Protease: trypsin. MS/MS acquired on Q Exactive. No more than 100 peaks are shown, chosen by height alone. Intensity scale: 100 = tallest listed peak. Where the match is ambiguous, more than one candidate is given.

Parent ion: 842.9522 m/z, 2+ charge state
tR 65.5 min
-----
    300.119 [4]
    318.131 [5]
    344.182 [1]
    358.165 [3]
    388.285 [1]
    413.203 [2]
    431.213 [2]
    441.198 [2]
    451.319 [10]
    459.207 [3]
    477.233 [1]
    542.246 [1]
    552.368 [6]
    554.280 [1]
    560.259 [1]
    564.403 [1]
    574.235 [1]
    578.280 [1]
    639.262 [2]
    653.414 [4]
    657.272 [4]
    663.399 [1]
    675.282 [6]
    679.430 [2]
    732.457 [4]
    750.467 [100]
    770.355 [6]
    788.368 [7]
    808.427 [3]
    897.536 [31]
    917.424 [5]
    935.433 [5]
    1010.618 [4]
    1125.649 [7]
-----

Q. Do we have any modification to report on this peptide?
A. Yes, it is modified: a TMTpro tag on K12.

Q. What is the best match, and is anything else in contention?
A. TDTLEDLFPTTK[+304.2071] - secure

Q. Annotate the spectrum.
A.
300.119	b3-18
318.131	b3
344.182	int(TLE)
413.203	b4-18
431.213	b4
451.319	y1
459.207	int(DTLE)
542.246	b5-18
552.368	y2
560.259	b5
653.414	y3
657.272	b6-18
675.282	b6
732.457	y4-18
750.467	y4
770.355	b7-18
788.368	b7
897.536	y5
917.424	b8-18
935.433	b8
1010.618	y6
1125.649	y7

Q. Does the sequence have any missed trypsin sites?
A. Missed sites: 0.

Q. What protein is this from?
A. X-ray repair cross-complementing protein 5 (XRCC5, P13010), residues 470 to 481.

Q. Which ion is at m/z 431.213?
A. It is b4 at m/z 431.213: the first 4 residues (TDTL), charge 1+.

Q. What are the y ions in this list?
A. y1, y2, y3, y4, y5, y6 and y7.